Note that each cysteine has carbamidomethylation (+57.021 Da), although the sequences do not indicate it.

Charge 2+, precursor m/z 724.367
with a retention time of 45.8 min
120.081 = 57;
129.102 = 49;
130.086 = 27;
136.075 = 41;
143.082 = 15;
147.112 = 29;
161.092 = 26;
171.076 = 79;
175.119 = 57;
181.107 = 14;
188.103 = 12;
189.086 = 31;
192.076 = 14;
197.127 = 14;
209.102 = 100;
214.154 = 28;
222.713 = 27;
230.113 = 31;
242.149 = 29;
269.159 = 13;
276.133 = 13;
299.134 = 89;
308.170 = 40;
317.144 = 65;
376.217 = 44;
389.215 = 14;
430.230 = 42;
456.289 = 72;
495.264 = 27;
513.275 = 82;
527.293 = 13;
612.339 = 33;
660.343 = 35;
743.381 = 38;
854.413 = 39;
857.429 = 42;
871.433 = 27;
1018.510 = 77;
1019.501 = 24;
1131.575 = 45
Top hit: STQLFQMVHTQK (very strong)
Mods: none
Matched intensity: 63%
Bond coverage: 9 of 11
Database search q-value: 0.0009
Measured neutral mass: 1446.719 Da
Labelled peaks: {"imm F": 120.08, "y1-H2O": 129.10, "y1-NH3": 130.09, "y1": 147.11, "a2": 161.09, "b2-H2O": 171.08, "b2": 189.09, "int QL-CO": 214.15, "int TQ": 230.11, "int QL": 242.15, "int FQ": 276.13, "b3-H2O": 299.13, "b3": 317.14, "y3": 376.22, "int QLF": 389.22, "b4": 430.23, "y4-H2O": 495.26, "y4": 513.28, "y5": 612.34, "y6": 743.38, "y7-NH3": 854.41, "y7": 871.43, "y8": 1018.51}

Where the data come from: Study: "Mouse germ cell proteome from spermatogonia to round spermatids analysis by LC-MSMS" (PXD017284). Sample origin: Mus musculus. Experimental condition: material: male germ cells; fraction: fraction 5. For digestion, trypsin was used. Fragmentation by HCD; spectra measured on Q Exactive HF.